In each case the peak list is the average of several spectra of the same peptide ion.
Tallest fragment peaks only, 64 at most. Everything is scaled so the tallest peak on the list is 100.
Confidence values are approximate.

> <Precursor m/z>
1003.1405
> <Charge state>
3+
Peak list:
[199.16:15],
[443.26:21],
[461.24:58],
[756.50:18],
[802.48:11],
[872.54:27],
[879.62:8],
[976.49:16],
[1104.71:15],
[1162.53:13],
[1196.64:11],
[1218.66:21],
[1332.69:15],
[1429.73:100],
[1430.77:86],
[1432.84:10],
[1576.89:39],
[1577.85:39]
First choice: TDEDLLNAPEYAVFPNGGSNFSNLHASK 90%
Theoretical neutral mass: 3006.3995 Da
Share of listed intensity explained: 87%
Backbone bonds with an ion: 7 of 27
Matched peaks:
y7: 756.50
y10: 1104.71
y12: 1218.66
y14: 1429.73
y15: 1576.89
b4: 461.24
b8: 872.54
b2-H2O: 199.16
b4-H2O: 443.26
y13 or b12: 1332.69
y14 isotope: 1430.77
y15 isotope: 1577.85

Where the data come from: Sampled organism(s): Zea mays. Fragmentation = HCD. Expect fragment mass errors of up to 0.5 m/z.